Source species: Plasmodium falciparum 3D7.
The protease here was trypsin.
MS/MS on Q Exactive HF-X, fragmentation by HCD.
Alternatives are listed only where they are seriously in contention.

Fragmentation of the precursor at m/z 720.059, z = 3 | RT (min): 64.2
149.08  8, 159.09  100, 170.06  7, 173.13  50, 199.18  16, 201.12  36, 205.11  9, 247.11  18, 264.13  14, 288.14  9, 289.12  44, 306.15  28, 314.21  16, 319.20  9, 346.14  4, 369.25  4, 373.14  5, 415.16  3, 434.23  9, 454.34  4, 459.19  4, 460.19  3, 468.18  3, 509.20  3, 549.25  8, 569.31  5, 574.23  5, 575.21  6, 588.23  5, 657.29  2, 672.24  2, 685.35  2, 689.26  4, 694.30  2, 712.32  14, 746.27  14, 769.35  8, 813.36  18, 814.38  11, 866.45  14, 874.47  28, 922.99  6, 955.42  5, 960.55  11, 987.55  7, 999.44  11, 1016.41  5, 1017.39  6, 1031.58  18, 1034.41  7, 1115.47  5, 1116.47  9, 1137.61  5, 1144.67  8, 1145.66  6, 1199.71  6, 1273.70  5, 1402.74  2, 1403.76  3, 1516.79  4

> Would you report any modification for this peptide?
No, none to report.

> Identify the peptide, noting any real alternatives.
SILISQNEEIASLNEELKK (99%)

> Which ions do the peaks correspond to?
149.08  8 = ?, 159.09  100 = ?, 170.06  7 = ?, 173.13  50 = a2, 199.18  16 = ?, 201.12  36 = b2, 205.11  9 = ?, 247.11  18 = ?, 264.13  14 = ?, 288.14  9 = ?, 289.12  44 = ?, 306.15  28 = ?, 314.21  16 = b3, 319.20  9 = ?, 346.14  4 = ?, 369.25  4 = ?, 373.14  5 = ?, 415.16  3 = ?, 434.23  9 = ?, 454.34  4 = ?, 459.19  4 = ?, 460.19  3 = ?, 468.18  3 = ?, 509.20  3 = ?, 549.25  8 = ?, 569.31  5 = ?, 574.23  5 = ?, 575.21  6 = ?, 588.23  5 = ?, 657.29  2 = ?, 672.24  2 = ?, 685.35  2 = ?, 689.26  4 = ?, 694.30  2 = ?, 712.32  14 = ?, 746.27  14 = ?, 769.35  8 = ?, 813.36  18 = ?, 814.38  11 = ?, 866.45  14 = y15²⁺, 874.47  28 = ?, 922.99  6 = y16²⁺, 955.42  5 = ?, 960.55  11 = y8, 987.55  7 = ?, 999.44  11 = ?, 1016.41  5 = ?, 1017.39  6 = ?, 1031.58  18 = y9, 1034.41  7 = ?, 1115.47  5 = ?, 1116.47  9 = ?, 1137.61  5 = ?, 1144.67  8 = y10, 1145.66  6 = ?, 1199.71  6 = ?, 1273.70  5 = y11, 1402.74  2 = y12, 1403.76  3 = ?, 1516.79  4 = y13

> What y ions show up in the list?
y8, y9, y10, y11, y12, y13, y15 and y16.

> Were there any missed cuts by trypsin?
The number of missed sites is 1: after K18.